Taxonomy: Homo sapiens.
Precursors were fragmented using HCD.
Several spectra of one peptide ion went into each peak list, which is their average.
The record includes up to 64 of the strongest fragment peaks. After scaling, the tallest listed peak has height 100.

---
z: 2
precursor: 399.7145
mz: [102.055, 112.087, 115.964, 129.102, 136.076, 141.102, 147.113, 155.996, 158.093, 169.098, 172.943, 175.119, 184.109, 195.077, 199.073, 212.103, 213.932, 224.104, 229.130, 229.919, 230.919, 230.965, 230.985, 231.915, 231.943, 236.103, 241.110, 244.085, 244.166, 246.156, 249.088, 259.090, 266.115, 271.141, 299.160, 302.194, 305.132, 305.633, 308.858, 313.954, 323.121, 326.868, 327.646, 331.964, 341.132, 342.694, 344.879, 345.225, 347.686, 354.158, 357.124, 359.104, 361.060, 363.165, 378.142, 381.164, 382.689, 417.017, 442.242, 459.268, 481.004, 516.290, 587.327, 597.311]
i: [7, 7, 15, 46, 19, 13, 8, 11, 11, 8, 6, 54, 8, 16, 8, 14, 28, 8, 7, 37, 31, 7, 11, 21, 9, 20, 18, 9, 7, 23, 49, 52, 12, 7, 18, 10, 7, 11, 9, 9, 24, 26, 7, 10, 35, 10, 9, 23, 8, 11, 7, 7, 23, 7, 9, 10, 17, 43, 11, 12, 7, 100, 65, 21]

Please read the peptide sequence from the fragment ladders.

Precursor m/z 399.7145 at 2+ works out to 797.414 Da neutral mass.

y series from the C-terminal end, starting value H2O + H+ (19.018):
y1 175.119: +156.101 = R
y2 246.156: +71.037 = A
y3 345.225: +99.069 = V
y4 459.268: +114.043 = N
y5 516.290: +57.022 = G
y6 587.327: +71.037 = A
From: last y ion; to: whole peptide (MH+); difference: 211.09 = a mass that would fit N + P

What the steps support is [211.09 Da]AGNVAR; they leave the rest open.

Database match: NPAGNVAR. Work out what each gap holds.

- NP: calculated 211.096, observed 211.09
Peptide mass: 797.414 Da (calculated).

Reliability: 99%
Fragment ions:
| m/z | ion |
|---|---|
| 175.119 | y(1) +R |
| 246.156 | y(2) +A |
| 345.225 | y(3) +V |
| 459.268 | y(4) +N |
| 516.290 | y(5) +G |
| 587.327 | y(6) +A |
| 342.694 | y(7)²⁺ +P |
| 212.103 | b(2) +NP |
| 158.093 | y(1)-NH3 |
| 229.130 | y(2)-NH3 |
| 442.242 | y(4)-NH3 |
| 195.077 | b(2)-NH3 |
| 266.115 | b(3)-NH3 |
| 184.109 | a(2) |
| 271.141 | int(GNV) |
| 112.087 | imm(R-NH3) |